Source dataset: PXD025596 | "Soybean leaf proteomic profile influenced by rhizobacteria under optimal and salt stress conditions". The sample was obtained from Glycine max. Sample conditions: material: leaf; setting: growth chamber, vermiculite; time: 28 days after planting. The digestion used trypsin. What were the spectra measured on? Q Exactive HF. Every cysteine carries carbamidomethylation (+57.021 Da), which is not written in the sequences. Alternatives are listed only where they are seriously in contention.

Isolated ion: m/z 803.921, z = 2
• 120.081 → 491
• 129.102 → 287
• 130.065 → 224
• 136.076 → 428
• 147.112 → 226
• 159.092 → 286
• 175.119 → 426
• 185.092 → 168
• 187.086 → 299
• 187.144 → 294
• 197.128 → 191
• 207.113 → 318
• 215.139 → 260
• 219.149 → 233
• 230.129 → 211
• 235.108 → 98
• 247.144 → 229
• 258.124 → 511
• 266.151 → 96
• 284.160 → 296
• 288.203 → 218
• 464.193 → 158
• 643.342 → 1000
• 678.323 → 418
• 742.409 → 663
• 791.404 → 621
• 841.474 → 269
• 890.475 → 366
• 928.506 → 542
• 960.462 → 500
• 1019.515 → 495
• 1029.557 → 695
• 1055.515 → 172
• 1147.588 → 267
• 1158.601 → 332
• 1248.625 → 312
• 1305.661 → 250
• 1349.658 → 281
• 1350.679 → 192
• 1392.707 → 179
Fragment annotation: 175.119 [y1 +R], 288.203 [y2 +I], 643.342 [y5 +PEE], 742.409 [y6 +V], 841.474 [y7 +V], 928.506 [y8 +S], 1029.557 [y9 +T], 1158.601 [y10 +E], 1305.661 [y11 +F], 1392.707 [y12 +S], 215.139 [b2 +LT], 197.128 [b2-H2O], 284.160 [b3-H2O], 187.144 [a2], 207.113 [internal SF-CO], 235.108 [internal SF], 120.081 [F immonium]
Interpretation: LTSFETSVVPEEIR
Posterior probability: 99%
PTMs: none
Molecular formula: C71H115N17O25
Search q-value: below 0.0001
Neutral mass: 1605.827 Da